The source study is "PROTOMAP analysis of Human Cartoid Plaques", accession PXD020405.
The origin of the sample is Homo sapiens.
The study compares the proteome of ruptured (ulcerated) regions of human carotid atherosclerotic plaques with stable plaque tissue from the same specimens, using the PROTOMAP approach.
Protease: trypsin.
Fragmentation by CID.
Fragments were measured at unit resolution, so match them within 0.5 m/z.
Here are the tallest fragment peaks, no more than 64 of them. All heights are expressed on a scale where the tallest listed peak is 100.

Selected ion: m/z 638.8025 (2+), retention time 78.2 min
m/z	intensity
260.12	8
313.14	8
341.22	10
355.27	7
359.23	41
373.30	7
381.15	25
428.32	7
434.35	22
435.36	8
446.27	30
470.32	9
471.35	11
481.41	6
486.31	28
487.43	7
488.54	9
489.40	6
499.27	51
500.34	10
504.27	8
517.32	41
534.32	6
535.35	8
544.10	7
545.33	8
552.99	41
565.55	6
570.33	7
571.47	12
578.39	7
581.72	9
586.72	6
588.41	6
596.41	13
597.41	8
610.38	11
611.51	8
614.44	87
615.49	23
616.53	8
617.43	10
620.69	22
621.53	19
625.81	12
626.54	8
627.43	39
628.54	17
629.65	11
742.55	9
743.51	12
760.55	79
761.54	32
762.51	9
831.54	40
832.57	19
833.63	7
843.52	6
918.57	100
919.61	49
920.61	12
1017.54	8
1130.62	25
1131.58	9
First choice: DGWSAQPTC(+71.04)IK
Posterior probability: 90%
Alternative assignments: none found
Modified residues: propionamide on C9; Formula: C55H85N15O18S; Calculated mass: 1275.5918 Da; Error: -1.0 ppm; Share of listed intensity explained: 60%; Bond coverage: 8 of 10; Source protein: Complement factor H (CFH, P08603); Position in protein: 497-507; Order taken from the database: D1-G2, Q6-P7
Explained peaks: 341.22 -> b3-H2O, 359.23 -> b3, 428.32 -> b4-H2O, 434.35 -> y3, 435.36 -> y3+i, 446.27 -> b4, 499.27 -> b5-H2O, 500.34 -> b5-H2O+i, 517.32 -> b5, 535.35 -> y4, 552.99 -> y9²⁺, 627.43 -> b6-H2O, 628.54 -> b6-H2O+i, 742.55 -> b7 or y6-H2O, 743.51 -> y6-NH3, 760.55 -> y6, 761.54 -> y6+i, 831.54 -> y7, 832.57 -> y7+i, 843.52 -> b8, 918.57 -> y8, 919.61 -> y8+i, 1017.54 -> b9, 1130.62 -> b10, 1131.58 -> b10+i